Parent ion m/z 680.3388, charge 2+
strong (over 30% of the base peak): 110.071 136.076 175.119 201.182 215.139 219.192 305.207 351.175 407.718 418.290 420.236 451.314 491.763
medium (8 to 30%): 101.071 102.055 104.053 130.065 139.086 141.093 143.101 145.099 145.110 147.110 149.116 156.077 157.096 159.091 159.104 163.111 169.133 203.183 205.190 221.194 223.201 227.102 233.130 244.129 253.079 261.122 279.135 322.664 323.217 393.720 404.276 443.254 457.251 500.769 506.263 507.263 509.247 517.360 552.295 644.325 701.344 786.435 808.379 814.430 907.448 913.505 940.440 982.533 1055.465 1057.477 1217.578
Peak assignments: 175.119 y1; 552.295 y4; 940.440 y7; 420.236 b1; 808.379 b4; 907.448 b5; 104.053 imm. M
Top hit: [iTRAQ8plex]-DLC[Carbamidomethyl]DVFMR (prob. 0.90)
Formula: C51[13C]7H94N15[15N]O17S2 | Cleavages seen: 4 of 7 | Precursor neutral mass: 1358.663 Da | Residues the ladder does not order: L2-D4, F6-M7

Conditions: The sample was taken from Penaeus vannamei. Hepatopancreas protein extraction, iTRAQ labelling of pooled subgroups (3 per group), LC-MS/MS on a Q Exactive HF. Experimental condition: material: hepatopancreas; treatment: white spot syndrome virus infection; time: 12 h post infection. The proteins had been digested by trypsin. Acquisition was done on Q Exactive HF.